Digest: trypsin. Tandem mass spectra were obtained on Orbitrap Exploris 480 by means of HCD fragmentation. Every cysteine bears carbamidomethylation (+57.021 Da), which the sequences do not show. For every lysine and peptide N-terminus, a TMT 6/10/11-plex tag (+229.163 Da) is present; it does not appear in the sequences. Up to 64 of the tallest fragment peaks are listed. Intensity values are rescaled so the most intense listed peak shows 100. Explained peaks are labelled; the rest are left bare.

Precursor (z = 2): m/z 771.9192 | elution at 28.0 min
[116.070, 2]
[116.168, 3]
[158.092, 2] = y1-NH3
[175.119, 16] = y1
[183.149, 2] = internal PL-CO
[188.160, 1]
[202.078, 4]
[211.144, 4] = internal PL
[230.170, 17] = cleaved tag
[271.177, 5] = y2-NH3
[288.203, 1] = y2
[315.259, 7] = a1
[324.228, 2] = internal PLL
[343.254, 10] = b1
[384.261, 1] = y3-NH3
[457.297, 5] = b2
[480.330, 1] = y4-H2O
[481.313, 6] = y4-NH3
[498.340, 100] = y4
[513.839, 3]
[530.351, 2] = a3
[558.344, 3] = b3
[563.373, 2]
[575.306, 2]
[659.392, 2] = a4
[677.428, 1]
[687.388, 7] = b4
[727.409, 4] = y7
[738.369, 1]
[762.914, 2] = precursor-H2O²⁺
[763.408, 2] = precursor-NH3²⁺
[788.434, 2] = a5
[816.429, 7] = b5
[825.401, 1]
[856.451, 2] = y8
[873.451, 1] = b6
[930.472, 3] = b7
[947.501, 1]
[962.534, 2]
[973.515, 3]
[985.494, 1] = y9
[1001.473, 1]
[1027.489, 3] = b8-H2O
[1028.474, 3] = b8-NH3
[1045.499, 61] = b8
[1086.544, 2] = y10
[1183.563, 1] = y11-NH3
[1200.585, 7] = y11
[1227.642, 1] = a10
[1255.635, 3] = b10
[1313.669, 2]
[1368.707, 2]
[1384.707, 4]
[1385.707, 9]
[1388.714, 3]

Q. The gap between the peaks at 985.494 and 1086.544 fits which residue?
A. A difference of 101.050 is observed; it matches threonine (T), residue mass 101.048.

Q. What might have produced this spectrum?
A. INTEEGGDPLLR
Probability correct: 99%